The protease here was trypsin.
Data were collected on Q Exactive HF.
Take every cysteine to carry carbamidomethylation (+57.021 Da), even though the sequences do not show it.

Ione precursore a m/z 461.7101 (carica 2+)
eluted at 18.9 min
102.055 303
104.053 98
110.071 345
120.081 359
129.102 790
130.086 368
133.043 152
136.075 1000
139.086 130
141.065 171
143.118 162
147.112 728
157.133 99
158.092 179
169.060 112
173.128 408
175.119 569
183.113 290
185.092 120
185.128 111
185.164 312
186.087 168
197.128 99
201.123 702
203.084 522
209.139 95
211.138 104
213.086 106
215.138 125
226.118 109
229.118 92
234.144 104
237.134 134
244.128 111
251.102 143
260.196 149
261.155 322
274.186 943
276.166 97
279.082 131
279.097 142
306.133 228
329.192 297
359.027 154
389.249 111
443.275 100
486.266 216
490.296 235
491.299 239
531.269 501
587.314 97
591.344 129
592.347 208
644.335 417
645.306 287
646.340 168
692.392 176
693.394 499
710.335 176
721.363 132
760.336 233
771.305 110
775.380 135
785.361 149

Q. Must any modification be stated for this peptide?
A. Yep: oxidation on M1.

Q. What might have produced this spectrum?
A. M[Oxidation]MGTPDVR [very likely]; MM[Oxidation]GTPDVR [long shot]

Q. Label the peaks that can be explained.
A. imm. M (104.053), y1-NH3 (158.092), y1 (175.119), y2 (274.186), b2 (279.082), y4 (486.266), y5 (587.314), y6 (644.335), y7 (775.380)

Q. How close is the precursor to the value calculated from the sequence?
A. The error is +0.9 ppm, given a calculated m/z of 461.7097.

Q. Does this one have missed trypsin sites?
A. No.

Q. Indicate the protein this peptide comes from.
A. Large ribosomal subunit protein eL31 (LOC116308784, A0A6P8J5Y1, Actinia tenebrosa), residues 53 to 60.